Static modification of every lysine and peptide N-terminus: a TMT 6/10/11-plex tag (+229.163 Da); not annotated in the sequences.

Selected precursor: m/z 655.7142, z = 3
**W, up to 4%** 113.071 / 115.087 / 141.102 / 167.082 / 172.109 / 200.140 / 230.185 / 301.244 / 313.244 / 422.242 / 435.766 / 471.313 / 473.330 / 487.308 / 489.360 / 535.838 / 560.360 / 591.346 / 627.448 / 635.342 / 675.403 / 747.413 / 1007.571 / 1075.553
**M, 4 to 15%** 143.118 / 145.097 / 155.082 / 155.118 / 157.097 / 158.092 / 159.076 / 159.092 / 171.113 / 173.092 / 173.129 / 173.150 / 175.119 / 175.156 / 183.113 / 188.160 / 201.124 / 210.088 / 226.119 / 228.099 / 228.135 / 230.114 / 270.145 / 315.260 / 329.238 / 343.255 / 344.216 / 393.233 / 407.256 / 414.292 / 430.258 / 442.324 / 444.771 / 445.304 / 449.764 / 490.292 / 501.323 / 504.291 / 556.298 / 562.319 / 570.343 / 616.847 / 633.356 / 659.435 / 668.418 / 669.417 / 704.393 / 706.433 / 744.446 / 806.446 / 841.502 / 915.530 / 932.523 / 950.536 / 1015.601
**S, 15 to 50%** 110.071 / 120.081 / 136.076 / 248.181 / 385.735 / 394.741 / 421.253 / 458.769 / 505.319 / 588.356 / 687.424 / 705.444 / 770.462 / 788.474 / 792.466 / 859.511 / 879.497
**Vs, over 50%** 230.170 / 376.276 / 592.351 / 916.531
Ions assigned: 143.12 (internal VA-CO), 145.10 (internal TA-CO), 155.08 (internal TA-H2O), 157.10 (internal GV), 159.08 (internal AS), 171.11 (internal VA), 173.09 (internal TA), 173.13 (internal VT-CO), 183.11 (internal VT-H2O), 201.12 (internal VT), 228.14 (internal AGV), 230.11 (internal TAG), 230.17 (intact tag), 315.26 (a1), 343.26 (b1), 344.22 (y4-H2O++), 376.28 (y1), 414.29 (b2), 473.33 (a3), 487.31 (y2-H2O), 501.32 (b3), 505.32 (y2), 560.36 (a4), 570.34 (b4-H2O), 588.36 (b4), 592.35 (y3), 669.42 (b5-H2O), 687.42 (b5), 770.46 (b6-H2O), 788.47 (b6), 792.47 (y5), 841.50 (b7-H2O), 859.51 (b7), 879.50 (y6), 916.53 (b8), 932.52 (y7-H2O), 950.54 (y7), 1015.60 (b9)
Assignment: IASSVTAGVASSLSEK [0.99]
PTMs: only the fixed ones
Monoisotopic mass: 1964.1196 Da
Mass error: +0.6 ppm
Share of listed intensity explained: 59%
Backbone bonds with an ion: 14 of 15
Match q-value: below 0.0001
Protein: Protein NEDD1 (NEDD1, Q8NHV4)
Protein positions: 555-570

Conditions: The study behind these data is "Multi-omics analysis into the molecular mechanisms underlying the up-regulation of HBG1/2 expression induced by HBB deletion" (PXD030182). In terms of species, the sample is from Homo sapiens. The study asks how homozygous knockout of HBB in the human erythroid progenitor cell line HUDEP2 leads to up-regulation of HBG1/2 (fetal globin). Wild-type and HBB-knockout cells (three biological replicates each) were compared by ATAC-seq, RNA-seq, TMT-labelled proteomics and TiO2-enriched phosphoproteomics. Experimental condition: strain: HUDEP2; material: cells; mixed conditions: wild type and HBB knockout. Cleavage enzyme: trypsin. Instrument: LTQ Orbitrap (fragmentation by HCD).